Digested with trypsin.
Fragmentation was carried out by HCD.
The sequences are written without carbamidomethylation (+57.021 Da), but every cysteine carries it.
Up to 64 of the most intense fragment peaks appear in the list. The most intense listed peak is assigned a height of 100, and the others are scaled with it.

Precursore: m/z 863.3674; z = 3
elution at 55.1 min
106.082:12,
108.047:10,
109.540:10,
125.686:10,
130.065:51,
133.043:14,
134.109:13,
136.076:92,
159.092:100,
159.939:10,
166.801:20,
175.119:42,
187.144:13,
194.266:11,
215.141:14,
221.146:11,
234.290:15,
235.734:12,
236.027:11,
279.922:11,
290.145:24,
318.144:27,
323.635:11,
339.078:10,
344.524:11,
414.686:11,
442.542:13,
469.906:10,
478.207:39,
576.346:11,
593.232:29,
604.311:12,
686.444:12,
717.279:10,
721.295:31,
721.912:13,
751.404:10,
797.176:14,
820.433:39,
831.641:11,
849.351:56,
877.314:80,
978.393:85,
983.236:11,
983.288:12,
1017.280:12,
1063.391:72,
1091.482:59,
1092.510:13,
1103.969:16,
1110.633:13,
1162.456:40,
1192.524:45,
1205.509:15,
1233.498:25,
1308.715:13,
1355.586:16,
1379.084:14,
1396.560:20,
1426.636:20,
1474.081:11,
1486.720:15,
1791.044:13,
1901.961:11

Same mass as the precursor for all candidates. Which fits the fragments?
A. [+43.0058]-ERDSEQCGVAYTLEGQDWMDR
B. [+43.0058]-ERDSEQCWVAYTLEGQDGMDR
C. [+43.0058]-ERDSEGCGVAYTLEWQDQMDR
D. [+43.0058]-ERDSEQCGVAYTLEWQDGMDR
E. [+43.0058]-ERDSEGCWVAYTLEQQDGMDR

[+43.0058]-ERDSEGCWVAYTLEQQDGMDR, labeled E.

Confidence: very strong
Peak annotations: y(1) at 175.12; y(2) at 290.15; y(4) at 478.21; y(5) at 593.23; y(6) at 721.30; y(7) at 849.35; y(8) at 978.39; y(9) at 1091.48; y(10) at 1192.52; y(11) at 1355.59; y(12) at 1426.64; b(6) at 717.28; b(7) at 877.31; b(8) at 1063.39; b(9) at 1162.46; b(10) at 1233.50; b(11) at 1396.56; int(TL-CO) at 187.14; int(TL) at 215.14; imm(C(cam)) at 133.04; imm(Y) at 136.08; imm(W) at 159.09